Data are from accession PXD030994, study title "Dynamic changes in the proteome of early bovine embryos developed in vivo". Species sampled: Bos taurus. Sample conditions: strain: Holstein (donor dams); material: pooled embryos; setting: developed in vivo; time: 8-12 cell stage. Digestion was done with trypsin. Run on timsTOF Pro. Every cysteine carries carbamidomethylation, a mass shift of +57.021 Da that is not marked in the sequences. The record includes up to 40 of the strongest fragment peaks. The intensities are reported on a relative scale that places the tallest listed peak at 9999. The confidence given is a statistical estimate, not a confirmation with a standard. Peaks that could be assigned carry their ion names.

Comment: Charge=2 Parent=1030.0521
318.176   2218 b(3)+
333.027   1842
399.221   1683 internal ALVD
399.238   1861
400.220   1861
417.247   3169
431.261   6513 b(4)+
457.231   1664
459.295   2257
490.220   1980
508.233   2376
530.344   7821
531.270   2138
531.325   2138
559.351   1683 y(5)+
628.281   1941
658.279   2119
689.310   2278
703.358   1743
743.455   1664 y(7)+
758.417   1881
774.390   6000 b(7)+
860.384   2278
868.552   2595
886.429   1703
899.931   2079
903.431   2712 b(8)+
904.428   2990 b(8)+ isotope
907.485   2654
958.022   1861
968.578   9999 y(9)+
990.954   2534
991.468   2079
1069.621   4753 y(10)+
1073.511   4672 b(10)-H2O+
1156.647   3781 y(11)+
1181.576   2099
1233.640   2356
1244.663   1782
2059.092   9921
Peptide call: VFALVDEESTPQLATVLAR, probability 90%
Modified residues: none; Calculated monoisotopic mass: 2058.0997 Da; Explained intensity: 40%; Bond coverage: 8 of 18; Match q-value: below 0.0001; Taxon: Bos taurus; Precursor neutral mass: 2058.090 Da; Order not fixed by the main ion series: V1-A3, V5-E7, P11-Q12, L13-A14, T15-R19